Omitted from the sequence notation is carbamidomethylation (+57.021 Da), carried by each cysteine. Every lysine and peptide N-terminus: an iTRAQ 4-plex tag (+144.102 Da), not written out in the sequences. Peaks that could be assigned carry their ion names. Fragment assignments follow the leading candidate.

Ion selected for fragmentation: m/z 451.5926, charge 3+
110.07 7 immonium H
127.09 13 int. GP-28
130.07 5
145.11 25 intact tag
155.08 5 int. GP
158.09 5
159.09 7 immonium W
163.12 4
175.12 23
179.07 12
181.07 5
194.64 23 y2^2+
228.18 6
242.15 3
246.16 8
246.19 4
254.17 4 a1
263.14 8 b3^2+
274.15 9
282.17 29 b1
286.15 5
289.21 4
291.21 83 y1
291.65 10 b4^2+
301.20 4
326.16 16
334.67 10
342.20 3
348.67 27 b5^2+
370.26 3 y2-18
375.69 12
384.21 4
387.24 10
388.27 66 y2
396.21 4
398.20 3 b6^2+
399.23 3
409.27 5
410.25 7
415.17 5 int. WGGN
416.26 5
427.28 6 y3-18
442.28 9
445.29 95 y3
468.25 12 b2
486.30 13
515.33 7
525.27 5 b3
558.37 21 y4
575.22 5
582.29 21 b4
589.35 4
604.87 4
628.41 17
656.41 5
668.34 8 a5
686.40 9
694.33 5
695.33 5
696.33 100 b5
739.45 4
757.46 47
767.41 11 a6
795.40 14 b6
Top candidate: HWGGNVLGPK
ID confidence: high
Modified residues: only the fixed ones
Error: -3.3 ppm
Share of listed intensity explained: 66%
Bonds covered: 9 of 9
Measured neutral mass: 1351.756 Da

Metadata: Origin (species): Mus musculus. Sample conditions: material: sperm; itraq mix: Cmtm4 knockout and wild type. Cleavage enzyme: trypsin. The instrument in this experiment was Q Exactive.